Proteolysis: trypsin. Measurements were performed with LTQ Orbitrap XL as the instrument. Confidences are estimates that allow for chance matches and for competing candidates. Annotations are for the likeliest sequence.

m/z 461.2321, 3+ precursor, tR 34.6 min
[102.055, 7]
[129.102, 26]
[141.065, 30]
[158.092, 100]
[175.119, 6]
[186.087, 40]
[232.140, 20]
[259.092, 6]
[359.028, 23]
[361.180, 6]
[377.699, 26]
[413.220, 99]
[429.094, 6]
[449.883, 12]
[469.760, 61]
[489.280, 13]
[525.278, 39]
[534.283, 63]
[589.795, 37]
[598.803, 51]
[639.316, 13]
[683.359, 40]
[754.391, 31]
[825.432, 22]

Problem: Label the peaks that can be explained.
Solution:
ion	m/z
E immonium	102.055
a2	158.092
y1	175.119
b2	186.087
y2	232.140
internal EE	259.092
y3	361.180
y7^2+	377.699
y8^2+	413.220
y9^2+	469.760
y4	489.280
y10-18^2+	525.278
y10^2+	534.283
y11-18^2+	589.795
y11^2+	598.803
y6	683.359
y7	754.391
y8	825.432

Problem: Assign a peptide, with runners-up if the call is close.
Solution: NAEELAAGHKEGR
Match probability: 99%

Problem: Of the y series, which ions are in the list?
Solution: y1, y2, y3, y4, y6, y7, y8, y9, y10 and y11.

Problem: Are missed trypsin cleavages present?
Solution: After K10; 1 in total.

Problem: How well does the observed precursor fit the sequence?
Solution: The calculated m/z comes out at 461.2321, for an error of -0.1 ppm.

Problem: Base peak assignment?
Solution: For m/z 158.092, the assignment is a2: the first 2 residues (NA), charge 1+, minus CO.